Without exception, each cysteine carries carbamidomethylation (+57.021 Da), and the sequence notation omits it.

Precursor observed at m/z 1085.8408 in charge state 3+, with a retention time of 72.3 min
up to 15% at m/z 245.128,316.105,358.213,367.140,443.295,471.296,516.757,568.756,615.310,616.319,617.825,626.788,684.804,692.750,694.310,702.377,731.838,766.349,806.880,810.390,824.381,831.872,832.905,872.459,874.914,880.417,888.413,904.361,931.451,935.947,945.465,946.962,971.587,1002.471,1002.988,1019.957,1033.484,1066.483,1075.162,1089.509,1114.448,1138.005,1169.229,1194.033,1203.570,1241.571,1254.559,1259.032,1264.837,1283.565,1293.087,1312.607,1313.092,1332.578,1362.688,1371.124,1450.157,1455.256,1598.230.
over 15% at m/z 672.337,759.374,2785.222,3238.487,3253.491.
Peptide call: MLLIPDRETYENGDQIDYGCLSGPNTGAR
Estimated confidence: 90%
Matched intensity: 34% | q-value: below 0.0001 | Order not shown by the fragments: M1-L2, P5-D14, I16-D17, P24-R29
Identified fragments:
615.310	y6
672.337	y7
759.374	y8
872.459	y9
516.757	y10^2
1089.509	y11
626.788	y12^2
2785.222	y25
245.128	b2
358.213	b3
471.296	b4
824.381	b14^2
888.413	b15^2
1002.471	b17^2
731.838	y14-H2O^2
935.947	b16-H2O^2
1283.565	b22-H2O^2
1312.607	b23-NH3^2

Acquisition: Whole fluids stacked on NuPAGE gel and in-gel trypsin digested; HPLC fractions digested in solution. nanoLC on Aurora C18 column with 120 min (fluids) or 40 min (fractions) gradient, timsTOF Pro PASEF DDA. Enzyme: trypsin. Tandem mass spectra were obtained on timsTOF Pro.